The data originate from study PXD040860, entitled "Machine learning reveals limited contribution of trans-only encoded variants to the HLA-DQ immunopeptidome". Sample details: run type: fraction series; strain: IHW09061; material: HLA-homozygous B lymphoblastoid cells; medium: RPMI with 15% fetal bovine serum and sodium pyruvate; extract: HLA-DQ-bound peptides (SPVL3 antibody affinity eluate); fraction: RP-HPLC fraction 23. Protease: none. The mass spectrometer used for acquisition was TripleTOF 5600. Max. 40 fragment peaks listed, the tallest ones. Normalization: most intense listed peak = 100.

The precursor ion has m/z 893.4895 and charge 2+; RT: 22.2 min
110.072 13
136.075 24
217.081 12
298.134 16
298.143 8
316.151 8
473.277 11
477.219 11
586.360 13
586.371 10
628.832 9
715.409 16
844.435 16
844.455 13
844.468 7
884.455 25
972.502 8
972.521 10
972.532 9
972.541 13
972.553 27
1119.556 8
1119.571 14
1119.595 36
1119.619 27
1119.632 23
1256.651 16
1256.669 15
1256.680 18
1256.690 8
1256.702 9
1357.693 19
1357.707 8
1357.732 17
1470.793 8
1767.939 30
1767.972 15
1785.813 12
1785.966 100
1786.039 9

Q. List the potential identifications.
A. ESVITHFKEEIGRLQ
Assignment confidence: 0.99

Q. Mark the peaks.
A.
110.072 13 immonium H
136.075 24 unknown
217.081 12 b(2)
298.134 16 unknown
298.143 8 b(3)-H2O
316.151 8 b(3)
473.277 11 y(4)
477.219 11 unknown
586.360 13 unknown
586.371 10 y(5)
628.832 9 y(10)²⁺
715.409 16 y(6)
844.435 16 unknown
844.455 13 y(7)
844.468 7 unknown
884.455 25 unknown
972.502 8 unknown
972.521 10 unknown
972.532 9 unknown
972.541 13 unknown
972.553 27 y(8)
1119.556 8 unknown
1119.571 14 unknown
1119.595 36 unknown
1119.619 27 y(9)
1119.632 23 unknown
1256.651 16 unknown
1256.669 15 unknown
1256.680 18 y(10)
1256.690 8 unknown
1256.702 9 unknown
1357.693 19 unknown
1357.707 8 unknown
1357.732 17 y(11)
1470.793 8 y(12)
1767.939 30 unknown
1767.972 15 unknown
1785.813 12 unknown
1785.966 100 unknown
1786.039 9 unknown

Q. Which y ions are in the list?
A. y4, y5, y6, y7, y8, y9, y10, y11 and y12.

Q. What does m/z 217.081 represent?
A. Assignment for m/z 217.081: b(2), i.e. the first 2 residues (ES), charge 1+.

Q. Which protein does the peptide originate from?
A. Tax1-binding protein 1 (TAX1BP1, Q86VP1), residues 312 to 326.